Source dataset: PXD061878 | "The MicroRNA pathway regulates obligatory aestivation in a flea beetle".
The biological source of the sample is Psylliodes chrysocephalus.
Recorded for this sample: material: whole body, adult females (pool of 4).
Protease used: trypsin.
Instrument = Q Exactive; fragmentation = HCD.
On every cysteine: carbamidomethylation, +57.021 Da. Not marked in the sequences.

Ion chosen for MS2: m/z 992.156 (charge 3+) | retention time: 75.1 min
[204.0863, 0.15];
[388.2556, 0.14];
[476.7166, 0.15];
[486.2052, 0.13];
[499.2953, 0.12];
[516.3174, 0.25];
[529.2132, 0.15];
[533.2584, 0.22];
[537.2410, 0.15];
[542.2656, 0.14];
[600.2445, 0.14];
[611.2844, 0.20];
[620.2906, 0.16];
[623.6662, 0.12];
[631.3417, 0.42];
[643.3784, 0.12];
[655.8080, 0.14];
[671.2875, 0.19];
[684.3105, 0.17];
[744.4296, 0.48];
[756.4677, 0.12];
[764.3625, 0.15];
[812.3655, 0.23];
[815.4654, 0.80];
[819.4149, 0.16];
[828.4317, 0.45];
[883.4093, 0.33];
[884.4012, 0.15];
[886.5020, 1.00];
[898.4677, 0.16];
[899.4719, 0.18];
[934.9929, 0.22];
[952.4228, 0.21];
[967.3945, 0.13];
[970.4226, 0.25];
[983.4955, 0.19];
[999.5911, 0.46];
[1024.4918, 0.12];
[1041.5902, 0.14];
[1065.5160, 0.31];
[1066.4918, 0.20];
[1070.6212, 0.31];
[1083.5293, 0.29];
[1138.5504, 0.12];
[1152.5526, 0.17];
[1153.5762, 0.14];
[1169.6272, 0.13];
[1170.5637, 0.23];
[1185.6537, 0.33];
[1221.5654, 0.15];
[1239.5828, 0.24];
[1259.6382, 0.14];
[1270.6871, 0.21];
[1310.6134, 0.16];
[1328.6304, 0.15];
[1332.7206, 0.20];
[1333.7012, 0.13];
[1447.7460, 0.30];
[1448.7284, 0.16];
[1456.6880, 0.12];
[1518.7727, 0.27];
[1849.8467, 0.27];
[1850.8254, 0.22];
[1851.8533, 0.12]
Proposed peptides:
- EAHAQFQASLSSAQADFDALAALDQQIK: confident
Monoisotopic mass: 2973.4468 Da
Explained intensity: 64%
Cleavages seen: 19 of 27
Source protein: Spectrin alpha chain (PSYICH_LOCUS6512, A0A9P0G8J2)
Location: 2079-2106
Precursor neutral mass: 2973.446 Da
Order not shown by the fragments: E1-Q5, S9-L10, S12-A13, Q26-K28
Ion assignments: 886.50 -> y8, 815.47 -> y7, 744.43 -> y6, 999.59 -> y9, 631.34 -> y5, 883.41 -> b8, 1185.65 -> y11, 1065.52 -> b10-H2O, 1070.62 -> y10, 1447.75 -> y13, 1083.53 -> b10, 1518.77 -> y14, 516.32 -> y4, 1239.58 -> b12-H2O, 812.37 -> b7, 1170.56 -> b11, 533.26 -> b10-H2O++, 952.42 -> b9-H2O, 1332.72 -> y12, 1066.49 -> b10-NH3, 1152.55 -> b11-H2O, 684.31 -> b6, 620.29 -> b12-H2O++, 1310.61 -> b13-H2O, 537.24 -> b5, 764.36 -> b15++, 1221.57 -> b24-NH3++, 476.72 -> b9-H2O++, 1328.63 -> b13, 655.81 -> b13-H2O++, 388.26 -> y3, 542.27 -> b10++, 1456.69 -> b14, 499.30 -> y4-NH3